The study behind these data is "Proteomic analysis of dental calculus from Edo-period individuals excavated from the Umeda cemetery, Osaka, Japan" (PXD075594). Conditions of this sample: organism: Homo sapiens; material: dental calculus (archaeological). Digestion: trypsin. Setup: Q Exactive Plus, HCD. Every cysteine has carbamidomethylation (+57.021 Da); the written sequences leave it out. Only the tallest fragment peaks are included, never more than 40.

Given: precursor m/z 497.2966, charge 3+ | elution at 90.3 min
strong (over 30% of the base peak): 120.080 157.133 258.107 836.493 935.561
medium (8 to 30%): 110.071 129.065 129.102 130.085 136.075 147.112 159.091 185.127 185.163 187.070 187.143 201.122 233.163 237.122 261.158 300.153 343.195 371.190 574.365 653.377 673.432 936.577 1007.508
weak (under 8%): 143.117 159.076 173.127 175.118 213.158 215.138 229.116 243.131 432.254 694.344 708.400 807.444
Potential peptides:
* AIAGEIVYVARLSK: 0.90
Monoisotopic mass: 1488.8664 Da
Precursor mass error: +1.0 ppm
Explained intensity: 69%
Bonds covered: 6 of 13
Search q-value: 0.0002
Order taken from the database: A1-I2, A3-I6, A10-S13
Peak labels: 147.112 is y1 +K, 574.365 is y5, 673.432 is y6 +V, 836.493 is y7 +Y, 935.561 is y8 +V, 653.377 is y12++, 185.127 is b2 +AI, 129.102 is y1-H2O, 130.085 is y1-NH3, 157.133 is a2, 129.065 is AG internal, 159.076 is GE-CO internal, 173.127 is LS-CO internal, 185.163 is IV-CO internal, 187.070 is GE internal, 201.122 is LS internal, 213.158 is IV internal, 215.138 is EI-CO internal, 243.131 is EI internal, 258.107 is AGE internal, 300.153 is GEI internal, 371.190 is IAGE internal, 136.075 is immonium Y